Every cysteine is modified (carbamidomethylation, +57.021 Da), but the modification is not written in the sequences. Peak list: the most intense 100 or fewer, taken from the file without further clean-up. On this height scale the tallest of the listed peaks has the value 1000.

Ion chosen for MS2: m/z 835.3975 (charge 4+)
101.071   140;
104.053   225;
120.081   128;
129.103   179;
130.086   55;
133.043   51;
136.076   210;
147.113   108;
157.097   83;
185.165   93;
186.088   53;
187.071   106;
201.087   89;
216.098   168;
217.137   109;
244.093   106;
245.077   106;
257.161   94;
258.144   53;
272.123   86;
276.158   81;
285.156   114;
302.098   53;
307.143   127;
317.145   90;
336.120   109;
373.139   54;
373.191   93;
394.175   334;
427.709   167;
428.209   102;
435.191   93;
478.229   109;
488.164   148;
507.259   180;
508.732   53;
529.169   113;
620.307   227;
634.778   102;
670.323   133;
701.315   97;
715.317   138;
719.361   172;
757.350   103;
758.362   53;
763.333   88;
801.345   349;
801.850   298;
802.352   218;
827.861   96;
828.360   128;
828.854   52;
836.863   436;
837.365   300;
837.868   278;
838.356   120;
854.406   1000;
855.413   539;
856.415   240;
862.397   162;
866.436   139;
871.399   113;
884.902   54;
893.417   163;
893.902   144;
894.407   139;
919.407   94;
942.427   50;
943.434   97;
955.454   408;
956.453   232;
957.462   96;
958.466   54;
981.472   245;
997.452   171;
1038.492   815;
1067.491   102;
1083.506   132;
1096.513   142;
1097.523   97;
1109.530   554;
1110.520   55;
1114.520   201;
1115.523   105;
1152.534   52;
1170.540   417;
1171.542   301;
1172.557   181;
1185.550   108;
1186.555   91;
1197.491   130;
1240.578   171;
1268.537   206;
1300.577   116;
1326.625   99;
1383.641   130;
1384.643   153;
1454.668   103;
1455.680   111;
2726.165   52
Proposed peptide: EAACDIARQVADEGDALVAGGVSQTPSYLSCK [very strong]
Calculated mass: 3337.5555 Da
Precursor error: +1.6 ppm
Explained intensity: 59%
Organism: Homo sapiens
Precursor neutral mass: 3337.561 Da
Order taken from the database: E1-A2, C4-V10, G14-D15, A16-L17, G21-V22
Peak annotations:
- imm(Q), 101.07
- y1-H2O, 129.10
- y1-NH3, 130.09
- imm(C(cam)), 133.04
- imm(Y), 136.08
- y1, 147.11
- internal GV, 157.10
- internal AGG, 186.09
- internal AD, 187.07
- b2, 201.09
- internal SQ, 216.10
- internal GDA, 244.09
- internal DE, 245.08
- b3, 272.12
- internal VAGG, 285.16
- internal DEG, 302.10
- y2, 307.14
- internal SQT, 317.15
- y3, 394.18
- y7²⁺, 427.71
- y7²⁺ 13C, 428.21
- y8²⁺, 478.23
- y4, 507.26
- b5-H2O, 529.17
- y5, 670.32
- b13²⁺, 715.32
- y6, 757.35
- b15²⁺, 801.35
- b15²⁺ 13C, 801.85
- b15²⁺ 13C2, 802.35
- b16-H2O²⁺, 827.86
- b16-NH3²⁺, 828.36
- y7, 854.41
- y7 13C, 855.41
- y7 13C2, 856.42
- b17²⁺, 893.42
- y8, 955.45
- y8 13C, 956.45
- y8 13C2, 957.46
- y8 13C3, 958.47
- b9-H2O, 997.45
- y9, 1083.51
- b10-H2O, 1096.51
- b10-H2O 13C, 1097.52
- b10, 1114.52
- b10 13C, 1115.52
- y10-H2O, 1152.53
- y10, 1170.54
- y10 13C, 1171.54
- b11, 1185.55
- b11 13C, 1186.56
- b12, 1300.58
- y12, 1326.63
- y13, 1383.64
- y13 13C, 1384.64
- y14, 1454.67
- y14 13C, 1455.68

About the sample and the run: Sample origin: Homo sapiens. Experimental condition: method: Q Exactive, LC-MS/MS. Fragmentation was done with HCD.